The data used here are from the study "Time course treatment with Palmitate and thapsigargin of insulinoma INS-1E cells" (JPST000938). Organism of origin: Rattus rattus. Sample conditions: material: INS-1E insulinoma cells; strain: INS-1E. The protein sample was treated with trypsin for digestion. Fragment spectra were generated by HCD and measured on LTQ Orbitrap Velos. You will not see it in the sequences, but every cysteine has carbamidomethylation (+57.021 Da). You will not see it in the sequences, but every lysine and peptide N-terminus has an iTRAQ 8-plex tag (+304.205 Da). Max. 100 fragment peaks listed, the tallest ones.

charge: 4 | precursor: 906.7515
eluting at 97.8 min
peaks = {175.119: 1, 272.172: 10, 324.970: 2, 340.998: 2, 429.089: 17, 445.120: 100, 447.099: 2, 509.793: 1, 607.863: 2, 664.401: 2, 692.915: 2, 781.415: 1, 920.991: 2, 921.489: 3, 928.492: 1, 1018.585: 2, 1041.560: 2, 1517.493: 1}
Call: TRAGTQVPVLGPEDDLAGIFLQIFPLSPDPR
Estimated confidence: 90%
Mods: only the fixed ones
Error: +2.8 ppm
Backbone bonds with an ion: 10 of 30
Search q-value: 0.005
Neutral mass: 3622.977 Da
Annotated peaks:
- 175.119: y1
- 272.172: y2
- 781.415: y7
- 928.492: y8
- 1041.560: y9
- 1018.585: b7
- 509.793: b7++
- 607.863: b9++
- 664.401: b10++
- 692.915: b11++
- 920.991: b15++
- 921.489: b15++ 13C